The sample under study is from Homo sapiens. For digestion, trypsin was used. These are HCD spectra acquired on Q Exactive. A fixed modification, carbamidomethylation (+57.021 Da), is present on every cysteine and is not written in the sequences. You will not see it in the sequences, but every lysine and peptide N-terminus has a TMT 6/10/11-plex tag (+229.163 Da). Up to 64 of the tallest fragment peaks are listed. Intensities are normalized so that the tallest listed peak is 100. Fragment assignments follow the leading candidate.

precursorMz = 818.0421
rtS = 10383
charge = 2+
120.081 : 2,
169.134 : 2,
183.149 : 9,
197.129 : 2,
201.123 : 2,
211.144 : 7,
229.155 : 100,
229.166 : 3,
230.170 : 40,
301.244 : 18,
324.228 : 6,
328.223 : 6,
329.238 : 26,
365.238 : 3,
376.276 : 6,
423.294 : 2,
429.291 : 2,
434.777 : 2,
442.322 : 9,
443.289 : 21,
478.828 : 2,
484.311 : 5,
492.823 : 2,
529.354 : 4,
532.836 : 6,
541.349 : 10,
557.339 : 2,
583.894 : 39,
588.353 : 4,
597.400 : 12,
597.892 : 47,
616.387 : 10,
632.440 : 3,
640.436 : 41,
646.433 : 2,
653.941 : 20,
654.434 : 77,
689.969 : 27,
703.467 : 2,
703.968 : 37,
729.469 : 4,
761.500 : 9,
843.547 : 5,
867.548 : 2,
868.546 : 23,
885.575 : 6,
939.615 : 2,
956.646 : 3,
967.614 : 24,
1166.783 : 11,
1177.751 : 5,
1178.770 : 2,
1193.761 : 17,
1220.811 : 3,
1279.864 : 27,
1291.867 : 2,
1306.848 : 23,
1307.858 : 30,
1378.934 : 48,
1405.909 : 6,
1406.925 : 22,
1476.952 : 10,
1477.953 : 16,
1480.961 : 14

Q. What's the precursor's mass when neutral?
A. Neutral mass: 1634.070 Da; formula: (m/z − 1.00728) × 2.

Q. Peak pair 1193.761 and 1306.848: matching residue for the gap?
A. The step is 113.087; leucine or isoleucine (L/I) has residue mass 113.084 and matches it.

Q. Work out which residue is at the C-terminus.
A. That is leucine or isoleucine (L/I).

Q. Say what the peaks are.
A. y2 229.155 | y3 328.223 | y11 1193.761 | y12 1306.848 | b1 329.238 | b2 442.322 | b3 529.354 | b4 616.387 | b5 729.469 | b6 885.575 | b6^2 443.289 | b7^2 492.823 | b8^2 541.349 | b9^2 597.892 | b10 1307.858 | b10^2 654.434 | b11 1406.925 | b11^2 703.968 | y2-18 211.144 | y4-18 423.294 | b6-17 868.546 | b6-17^2 434.777 | b7-17 967.614 | b7-17^2 484.311 | b8-17^2 532.836 | b9-17 1177.751 | a1 301.244 | a10 1279.864 | a11 1378.934 | int VP-28 169.134 | int VP 197.129 | int LS 201.123 | int PII 324.228 | intact tag 230.170

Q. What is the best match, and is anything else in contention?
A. VLSSIRVPIIVPI
Assignment confidence: confident

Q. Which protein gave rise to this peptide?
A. AP-3 complex subunit beta-1 (AP3B1, O00203), residues 138 to 150 (not unique: other genes encoding it, 1).

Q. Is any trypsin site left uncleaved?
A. Missed after R6; count 1.